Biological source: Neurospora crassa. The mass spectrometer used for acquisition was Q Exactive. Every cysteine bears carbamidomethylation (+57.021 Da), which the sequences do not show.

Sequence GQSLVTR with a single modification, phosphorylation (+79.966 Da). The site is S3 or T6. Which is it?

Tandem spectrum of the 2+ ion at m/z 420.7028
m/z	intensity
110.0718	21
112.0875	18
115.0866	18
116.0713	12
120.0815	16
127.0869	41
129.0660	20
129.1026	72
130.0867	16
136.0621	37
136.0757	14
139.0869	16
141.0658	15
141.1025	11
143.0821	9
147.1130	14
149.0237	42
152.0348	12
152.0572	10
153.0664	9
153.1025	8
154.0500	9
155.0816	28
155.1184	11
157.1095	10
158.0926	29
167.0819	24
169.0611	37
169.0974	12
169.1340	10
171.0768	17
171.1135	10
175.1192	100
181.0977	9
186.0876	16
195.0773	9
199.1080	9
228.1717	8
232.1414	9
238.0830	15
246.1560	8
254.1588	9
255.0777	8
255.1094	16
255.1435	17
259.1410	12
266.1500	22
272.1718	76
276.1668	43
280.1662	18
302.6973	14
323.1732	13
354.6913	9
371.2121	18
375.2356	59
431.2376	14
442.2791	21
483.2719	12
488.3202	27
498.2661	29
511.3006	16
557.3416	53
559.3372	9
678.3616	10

Assigned site S3: GQS[Phospho]LVTR. The evidence from y2 at 276.1668, y3 at 375.2356 and y4 at 488.3202 fits S3 and not T6.

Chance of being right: 0.99
Assigned peaks: 175.1192: y1; 276.1668: y2; 375.2356: y3; 488.3202: y4; 186.0876: b2; 157.1095: y1-H2O; 259.1410: y2-NH3; 557.3416: y5-H3PO4; 169.0611: b2-NH3; 255.1094: b3-H3PO4; 158.0926: a2; 112.0875: R-NH3 immonium